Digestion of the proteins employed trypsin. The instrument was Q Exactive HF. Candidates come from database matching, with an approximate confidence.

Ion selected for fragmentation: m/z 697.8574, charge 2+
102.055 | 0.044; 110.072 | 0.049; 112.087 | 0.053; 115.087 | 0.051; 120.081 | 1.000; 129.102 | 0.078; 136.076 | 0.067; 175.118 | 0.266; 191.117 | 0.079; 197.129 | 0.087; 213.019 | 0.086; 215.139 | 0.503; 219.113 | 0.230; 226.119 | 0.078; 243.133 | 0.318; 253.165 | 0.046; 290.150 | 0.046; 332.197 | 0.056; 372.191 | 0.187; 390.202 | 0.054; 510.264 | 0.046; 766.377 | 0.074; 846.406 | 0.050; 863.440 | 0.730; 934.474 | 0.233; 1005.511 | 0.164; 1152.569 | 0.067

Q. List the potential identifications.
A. ELFAAPQQAYTR
Confidence in the match: secure

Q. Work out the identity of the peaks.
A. {"175.12": "y1 +R", "510.26": "y4 +AYT", "766.38": "y6 +QQ", "863.44": "y7 +P", "934.47": "y8 +A", "1005.51": "y9 +A", "1152.57": "y10 +F", "243.13": "b2 +EL", "390.20": "b3 +F", "846.41": "y7-NH3", "372.19": "b3-H2O", "102.06": "a1", "215.14": "a2", "191.12": "int. FA-CO", "219.11": "int. FA", "226.12": "int. PQ", "290.15": "int. FAA", "332.20": "int. LFA", "112.09": "R-NH3 immonium", "120.08": "F immonium", "136.08": "Y immonium"}

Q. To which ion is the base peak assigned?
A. m/z 120.081 = F immonium; the immonium ion of phenylalanine.

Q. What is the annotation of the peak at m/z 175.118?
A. m/z 175.118 corresponds to y1, i.e. the last residue (R), charge 1+.

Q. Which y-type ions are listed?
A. y1, y4, y6, y7, y8, y9 and y10.